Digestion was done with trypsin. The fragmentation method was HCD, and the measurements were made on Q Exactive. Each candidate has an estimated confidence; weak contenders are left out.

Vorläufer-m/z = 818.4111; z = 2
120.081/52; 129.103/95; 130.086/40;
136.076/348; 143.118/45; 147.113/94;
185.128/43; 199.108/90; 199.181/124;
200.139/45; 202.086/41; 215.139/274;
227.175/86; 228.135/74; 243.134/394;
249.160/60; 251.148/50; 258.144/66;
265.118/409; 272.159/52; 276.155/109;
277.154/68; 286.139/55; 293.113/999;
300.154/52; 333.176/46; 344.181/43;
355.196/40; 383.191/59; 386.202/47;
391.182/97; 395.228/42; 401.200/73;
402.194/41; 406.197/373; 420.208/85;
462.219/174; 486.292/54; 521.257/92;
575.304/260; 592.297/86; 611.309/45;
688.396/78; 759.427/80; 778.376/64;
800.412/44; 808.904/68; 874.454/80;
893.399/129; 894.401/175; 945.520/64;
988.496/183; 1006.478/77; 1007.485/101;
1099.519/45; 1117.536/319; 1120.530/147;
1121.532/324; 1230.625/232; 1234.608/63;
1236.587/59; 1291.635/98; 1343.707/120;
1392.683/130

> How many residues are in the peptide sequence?
Its length is 14 residues.

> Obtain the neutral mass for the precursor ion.
The neutral mass is 1634.808 Da, from (m/z − 1.00728) × 2.

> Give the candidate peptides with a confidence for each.
YELLENDAILADEK
P(correct): 99%

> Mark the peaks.
- 293.11: b2
- 265.12: a2
- 243.13: internal EL
- 406.20: b3
- 136.08: imm(Y)
- 1117.54: y10
- 215.14: internal EL-28
- 575.30: y5
- 1230.63: y11
- 988.50: y9
- 462.22: y4
- 199.18: internal LL-28
- 1343.71: y12
- 276.16: y2
- 391.18: y3
- 129.10: y1-18
- 147.11: y1
- 227.18: internal LL
- 874.45: y8
- 759.43: y7
- 258.14: y2-18
- 300.15: internal DAI
- 1099.52: y10-18
- 185.13: internal AI
- 130.09: y1-17

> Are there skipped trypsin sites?
It has none.

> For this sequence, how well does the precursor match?
Theory gives m/z 818.4092; the error is then +2.3 ppm.